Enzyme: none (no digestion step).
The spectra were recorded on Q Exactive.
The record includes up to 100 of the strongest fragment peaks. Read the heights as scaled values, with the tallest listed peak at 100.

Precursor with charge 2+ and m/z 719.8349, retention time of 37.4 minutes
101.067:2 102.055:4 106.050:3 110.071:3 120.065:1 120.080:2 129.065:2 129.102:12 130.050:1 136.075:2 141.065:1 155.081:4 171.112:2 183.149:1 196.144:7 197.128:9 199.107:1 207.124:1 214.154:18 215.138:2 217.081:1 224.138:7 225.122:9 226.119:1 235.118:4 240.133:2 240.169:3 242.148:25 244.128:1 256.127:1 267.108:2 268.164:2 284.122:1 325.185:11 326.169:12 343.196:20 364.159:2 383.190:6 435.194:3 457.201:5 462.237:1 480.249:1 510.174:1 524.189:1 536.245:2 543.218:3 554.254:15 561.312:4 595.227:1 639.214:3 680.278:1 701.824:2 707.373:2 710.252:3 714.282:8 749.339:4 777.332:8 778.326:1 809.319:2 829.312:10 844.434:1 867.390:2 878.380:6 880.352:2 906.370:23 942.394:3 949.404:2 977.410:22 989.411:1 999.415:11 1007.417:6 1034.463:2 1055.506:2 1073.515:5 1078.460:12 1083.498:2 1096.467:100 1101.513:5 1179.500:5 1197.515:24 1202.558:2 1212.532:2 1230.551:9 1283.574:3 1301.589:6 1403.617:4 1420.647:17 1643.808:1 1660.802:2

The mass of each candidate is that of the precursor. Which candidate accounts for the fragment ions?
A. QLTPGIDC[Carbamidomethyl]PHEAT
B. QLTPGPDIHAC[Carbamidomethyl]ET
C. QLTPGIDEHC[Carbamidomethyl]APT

A.

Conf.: confident
Fragment matches:
y(10)	1096.467
b(2)	242.148
y(11)	1197.515
b(3)	343.196
a(2)	214.154
y(5)	554.254
b(3)-NH3	326.169
y(10)-H2O	1078.460
b(3)-H2O	325.185
y(9)	999.415
y(7)	829.312
LT-H2O internal	197.128
b(2)-NH3	225.122
b(11)-H2O	1230.551
y(6)	714.282
b(2)-H2O	224.138
b(12)-H2O	1301.589
PGID internal	383.190
b(10)-H2O	1101.513
y(4)	457.201
y(11)-H2O	1179.500
y(1)-H2O	102.055
PH internal	235.118
PG internal	155.081
PGIDC[Carbamidomethyl] internal	543.218
y(8)	942.394
imm(H)	110.071
PHEA internal	435.194
LT internal	215.138
PHE internal	364.159
b(7)-H2O	707.373
PGI internal	268.164
HE internal	267.108
GI internal	171.112
y(5)-H2O	536.245
DC[Carbamidomethyl]PH internal	510.174
y(1)	120.065
PH-CO internal	207.124
C[Carbamidomethyl]PHE internal	524.189
TP internal	199.107
TPG internal	256.127